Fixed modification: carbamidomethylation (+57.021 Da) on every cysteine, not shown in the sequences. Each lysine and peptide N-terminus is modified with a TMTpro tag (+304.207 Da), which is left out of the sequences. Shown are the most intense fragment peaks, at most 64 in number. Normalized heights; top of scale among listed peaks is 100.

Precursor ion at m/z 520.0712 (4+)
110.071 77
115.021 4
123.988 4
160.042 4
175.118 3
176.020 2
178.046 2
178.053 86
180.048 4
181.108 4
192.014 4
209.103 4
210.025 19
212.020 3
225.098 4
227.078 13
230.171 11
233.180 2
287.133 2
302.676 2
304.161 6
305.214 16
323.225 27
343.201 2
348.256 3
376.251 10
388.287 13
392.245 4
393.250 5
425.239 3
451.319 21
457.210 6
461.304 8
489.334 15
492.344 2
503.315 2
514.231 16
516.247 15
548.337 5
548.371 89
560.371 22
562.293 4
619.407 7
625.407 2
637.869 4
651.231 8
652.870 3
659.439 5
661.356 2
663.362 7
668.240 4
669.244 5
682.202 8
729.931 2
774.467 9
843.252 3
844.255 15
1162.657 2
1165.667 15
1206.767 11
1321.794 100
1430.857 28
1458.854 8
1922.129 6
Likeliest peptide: ALAVDKDHAPK
Assignment confidence: 0.99
Bonds covered: 10 of 10; Neutral mass: 2076.256 Da
Peak identities:
451.319	y1
548.371	y2
619.407	y3
376.251	b1
489.334	b2
560.371	b3
659.439	b4
774.467	b5
1206.767	b6
1321.794	b7
1458.854	b8
729.931	b8++
348.256	a1
1430.857	a8
181.108	internal HA-CO
209.103	internal HA
548.337	internal DK
663.362	internal DKD
110.071	immonium H
305.214	whole tag

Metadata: The proteins were cleaved with trypsin. Instrument = Orbitrap Exploris 480. Fragment m/z values are singly charged equivalents where a charge could be assigned, and as recorded otherwise.